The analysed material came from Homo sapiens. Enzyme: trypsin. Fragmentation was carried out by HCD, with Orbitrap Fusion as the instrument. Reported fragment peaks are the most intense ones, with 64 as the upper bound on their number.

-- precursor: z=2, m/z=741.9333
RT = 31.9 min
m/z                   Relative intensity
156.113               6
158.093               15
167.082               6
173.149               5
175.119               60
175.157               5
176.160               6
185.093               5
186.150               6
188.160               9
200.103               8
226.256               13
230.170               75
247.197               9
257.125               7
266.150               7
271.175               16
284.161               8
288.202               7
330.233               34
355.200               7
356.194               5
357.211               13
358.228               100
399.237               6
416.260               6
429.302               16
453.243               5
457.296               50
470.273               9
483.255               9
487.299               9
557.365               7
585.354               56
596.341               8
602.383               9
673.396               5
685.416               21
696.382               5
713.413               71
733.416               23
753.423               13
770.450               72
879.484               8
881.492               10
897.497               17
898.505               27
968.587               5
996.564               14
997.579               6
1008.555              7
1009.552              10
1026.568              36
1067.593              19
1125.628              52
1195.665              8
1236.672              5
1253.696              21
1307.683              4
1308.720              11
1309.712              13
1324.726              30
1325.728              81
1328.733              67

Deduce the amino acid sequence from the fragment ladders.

Neutral mass 1481.852 Da (precursor m/z 741.9333, 2+).

The y series is read from the C-terminus and starts from water plus a proton (19.018):
y1 175.119: +156.101 = R
y2 288.202: +113.083 = L/I
y3 416.260: +128.058 = Q
y4 487.299: +71.039 = A
y ion 673.396: +186.097 = maybe W, or S + V; order not shown
y ion 770.450: +97.054 = P
y ion 898.505: +128.055 = Q
y ion 1026.568: +128.063 = Q
y ion 1125.628: +99.060 = V
Taking the last y ion from MH+ leaves 357.23 = Q with the terminal +229.16

Stepping through the b ions from the N-terminus, beginning from a proton (1.007):
b1 358.228: +357.221 = Q with the terminal +229.16
b2 457.296: +99.068 = V
b3 585.354: +128.058 = Q
b4 713.413: +128.059 = Q
b6 897.497: +184.084 = maybe P + S; order not shown
b7 996.564: +99.067 = V
b8 1067.593: +71.029 = A
b9 1195.665: +128.072 = Q
From: last b ion; to: whole peptide (MH+ - H2O); difference: 269.18 = maybe L/I + R; order not shown

b 897.497 plus y 673.396 differs from the neutral mass plus two protons by 87.03 = S

This spectrum was matched to (+229.16)-QVQQPSVAQLR, which has a computed mass of 1481.852 Da. Telling L from I takes more than these masses.

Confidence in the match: firm, 99%
What each peak is: y1-NH3 (158.093) | internal PS-H2O (167.082) | y1 (175.119) | internal PS (185.093) | internal AQ (200.103) | cleaved tag (230.170) | internal QQ (257.125) | internal PSV-H2O (266.150) | y2-NH3 (271.175) | internal PSV (284.161) | y2 (288.202) | a1 (330.233) | internal VQQ (356.194) | b1 (358.228) | y3-NH3 (399.237) | y3 (416.260) | a2 (429.302) | internal VQQP (453.243) | b2 (457.296) | y4-NH3 (470.273) | internal PSVAQ (483.255) | y4 (487.299) | a3 (557.365) | b3 (585.354) | internal PSVAQL (596.341) | y6 (673.396) | a4 (685.416) | b4-NH3 (696.382) | b4 (713.413) | p-NH3²⁺ (733.416) | y7-NH3 (753.423) | y7 (770.450) | b6-H2O (879.484) | b6 (897.497) | y8 (898.505) | b7 (996.564) | y9-H2O (1008.555) | y9 (1026.568) | b8 (1067.593) | y10 (1125.628) | b9 (1195.665)